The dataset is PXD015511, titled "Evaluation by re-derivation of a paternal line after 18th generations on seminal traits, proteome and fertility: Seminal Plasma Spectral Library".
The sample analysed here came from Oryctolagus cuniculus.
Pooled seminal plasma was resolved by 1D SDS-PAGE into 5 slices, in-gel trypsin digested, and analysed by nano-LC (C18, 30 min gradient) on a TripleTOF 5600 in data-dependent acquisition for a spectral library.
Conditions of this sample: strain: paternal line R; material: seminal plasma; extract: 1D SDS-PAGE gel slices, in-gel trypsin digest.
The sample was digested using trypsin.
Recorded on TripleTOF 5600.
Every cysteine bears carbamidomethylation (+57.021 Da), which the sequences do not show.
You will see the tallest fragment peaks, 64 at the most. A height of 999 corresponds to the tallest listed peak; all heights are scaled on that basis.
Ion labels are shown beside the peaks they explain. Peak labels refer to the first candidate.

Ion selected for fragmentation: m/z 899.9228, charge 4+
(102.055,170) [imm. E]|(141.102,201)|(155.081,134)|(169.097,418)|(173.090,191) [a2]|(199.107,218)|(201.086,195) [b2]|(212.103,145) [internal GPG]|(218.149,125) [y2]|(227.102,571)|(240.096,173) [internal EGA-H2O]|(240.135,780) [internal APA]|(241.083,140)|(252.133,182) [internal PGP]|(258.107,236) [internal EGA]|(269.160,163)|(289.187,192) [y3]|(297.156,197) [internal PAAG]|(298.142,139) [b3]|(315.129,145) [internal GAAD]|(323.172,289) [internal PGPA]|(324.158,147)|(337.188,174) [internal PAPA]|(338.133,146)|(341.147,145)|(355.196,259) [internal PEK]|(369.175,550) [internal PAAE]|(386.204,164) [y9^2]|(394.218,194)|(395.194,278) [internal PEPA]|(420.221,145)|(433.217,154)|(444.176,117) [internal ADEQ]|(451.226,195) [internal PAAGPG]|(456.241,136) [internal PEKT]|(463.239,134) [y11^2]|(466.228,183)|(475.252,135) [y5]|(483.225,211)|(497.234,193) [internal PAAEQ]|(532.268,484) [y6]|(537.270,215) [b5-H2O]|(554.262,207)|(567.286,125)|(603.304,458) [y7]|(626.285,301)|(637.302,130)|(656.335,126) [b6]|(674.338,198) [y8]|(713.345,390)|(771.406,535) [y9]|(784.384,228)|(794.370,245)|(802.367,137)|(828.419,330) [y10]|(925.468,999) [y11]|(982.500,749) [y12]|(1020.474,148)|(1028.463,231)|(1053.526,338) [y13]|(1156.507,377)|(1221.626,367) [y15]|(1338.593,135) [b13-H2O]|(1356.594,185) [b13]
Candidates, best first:
- AEPEKTEGAADEQPEPAPAAEQEPAAGPGPAAGGEAAK [0.90]
Elemental formula: C151H234N42O60
Calculated monoisotopic mass: 3595.6550 Da
Error: +2.0 ppm
Intensity explained: 65%
Backbone bonds with an ion: 16 of 37
Observed mass: 3595.662 Da